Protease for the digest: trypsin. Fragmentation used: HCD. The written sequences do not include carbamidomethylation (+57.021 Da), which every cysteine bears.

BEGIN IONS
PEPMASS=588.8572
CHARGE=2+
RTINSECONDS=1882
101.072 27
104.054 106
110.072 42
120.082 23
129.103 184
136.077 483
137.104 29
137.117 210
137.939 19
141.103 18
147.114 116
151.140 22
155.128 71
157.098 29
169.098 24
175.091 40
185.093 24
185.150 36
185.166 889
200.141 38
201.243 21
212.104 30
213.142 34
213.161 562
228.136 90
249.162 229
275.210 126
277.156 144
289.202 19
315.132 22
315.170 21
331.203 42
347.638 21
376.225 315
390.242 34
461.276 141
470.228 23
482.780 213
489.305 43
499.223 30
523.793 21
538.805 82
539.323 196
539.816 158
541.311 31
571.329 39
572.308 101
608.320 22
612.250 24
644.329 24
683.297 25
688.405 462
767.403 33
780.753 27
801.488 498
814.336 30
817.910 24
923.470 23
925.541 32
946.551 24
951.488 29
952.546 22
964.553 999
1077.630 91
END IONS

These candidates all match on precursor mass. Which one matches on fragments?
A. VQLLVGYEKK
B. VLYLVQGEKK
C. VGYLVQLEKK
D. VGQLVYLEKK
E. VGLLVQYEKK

B
The b and y ion matches total 5 for A, 12 for B, 5 for C, 6 for D and 5 for E.

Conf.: high
Assignments:
- y1, 147.114
- y2, 275.210
- y4, 461.276
- y6, 688.405
- y7, 801.488
- y8, 964.553
- y8++, 482.780
- y9, 1077.630
- y9++, 539.323
- b2, 213.161
- b3, 376.225
- b4, 489.305
- y1-H2O, 129.103
- y5-H2O, 571.329
- y5-NH3, 572.308
- y8-H2O, 946.551
- a2, 185.166
- VQ-CO internal, 200.141
- VQ internal, 228.136
- LY-CO internal, 249.162
- LY internal, 277.156
- QGE internal, 315.132
- GEK internal, 315.170
- LYL internal, 390.242
- imm(Q), 101.072
- imm(Y), 136.077